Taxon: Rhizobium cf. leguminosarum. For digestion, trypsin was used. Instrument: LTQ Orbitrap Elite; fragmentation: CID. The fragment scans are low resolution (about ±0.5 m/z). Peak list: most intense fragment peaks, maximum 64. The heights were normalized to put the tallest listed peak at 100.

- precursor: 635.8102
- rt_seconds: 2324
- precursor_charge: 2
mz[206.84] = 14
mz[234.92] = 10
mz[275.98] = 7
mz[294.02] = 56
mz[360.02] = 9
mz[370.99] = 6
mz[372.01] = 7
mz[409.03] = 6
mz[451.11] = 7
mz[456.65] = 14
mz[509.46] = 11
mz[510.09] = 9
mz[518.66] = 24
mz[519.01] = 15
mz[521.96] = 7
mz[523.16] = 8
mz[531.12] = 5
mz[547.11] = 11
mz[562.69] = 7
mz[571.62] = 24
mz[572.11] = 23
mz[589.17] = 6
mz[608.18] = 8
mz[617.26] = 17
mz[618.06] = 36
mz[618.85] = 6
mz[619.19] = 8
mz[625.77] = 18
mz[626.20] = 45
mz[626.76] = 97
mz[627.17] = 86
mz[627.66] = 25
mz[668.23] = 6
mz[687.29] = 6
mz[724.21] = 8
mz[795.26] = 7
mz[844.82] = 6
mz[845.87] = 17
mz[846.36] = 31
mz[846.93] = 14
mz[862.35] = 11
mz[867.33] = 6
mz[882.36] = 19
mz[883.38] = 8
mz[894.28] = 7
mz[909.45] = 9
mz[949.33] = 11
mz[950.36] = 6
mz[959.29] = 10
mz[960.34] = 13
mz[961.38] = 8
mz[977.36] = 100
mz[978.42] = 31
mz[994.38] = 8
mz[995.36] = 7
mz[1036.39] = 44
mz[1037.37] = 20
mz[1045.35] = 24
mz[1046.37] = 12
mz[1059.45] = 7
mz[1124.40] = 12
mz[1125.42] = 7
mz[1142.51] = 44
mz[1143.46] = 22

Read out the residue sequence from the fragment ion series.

At charge 2+, a precursor m/z of 635.8102 gives a neutral mass of 1269.606 Da.

Here is the y series, read from the C-terminus and starting from water plus a proton (19.018):
y2 294.02: +275.00 = possibly C(+57.02) + D, or F + K/Q, or K/Q + M(+15.99)
y3 409.03: +115.01 = D
y5 724.21: +315.18 = possibly E + W
y6 795.26: +71.05 = A
y7 882.36: +87.10 = S
y8 1045.35: +162.99 = Y
y9 1142.51: +97.16 = P
Step from the final y ion to the whole peptide (MH+): 128.10 = K/Q

b series (read from the N-terminus; start 1.007, a proton):
b 547.11: +546.10 = a gap of unknown composition
b 862.35: +315.24 = possibly E + W
b 977.36: +115.01 = D
b 1124.40: +147.04 = F
Delta (MH+ - H2O - last b): 128.20 = K/Q

Combined: (K/Q)PYSA{315.24}DF(K/Q). These steps give only the mass of each gap.

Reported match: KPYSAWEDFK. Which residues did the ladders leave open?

315.24 = WE (calculated 315.122)
Total: 1269.603 Da calculated, 1269.606 Da from the precursor.

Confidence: near certain
Ion assignments:
| m/z | ion |
|---|---|
| 294.02 | y2 |
| 372.01 | b3-17 |
| 409.03 | y3 |
| 523.16 | y8^2+ |
| 547.11 | b5 |
| 571.62 | y9^2+ |
| 626.76 | precursor-18^2+ |
| 724.21 | y5 |
| 795.26 | y6 |
| 862.35 | b7 |
| 882.36 | y7 |
| 883.38 | y7 13C |
| 949.33 | a8 |
| 959.29 | b8-18 |
| 960.34 | b8-17 |
| 961.38 | b8-17 13C |
| 977.36 | b8 |
| 978.42 | b8 13C |
| 1045.35 | y8 |
| 1046.37 | y8 13C |
| 1124.40 | b9 |
| 1142.51 | y9 |
| 1143.46 | y9 13C |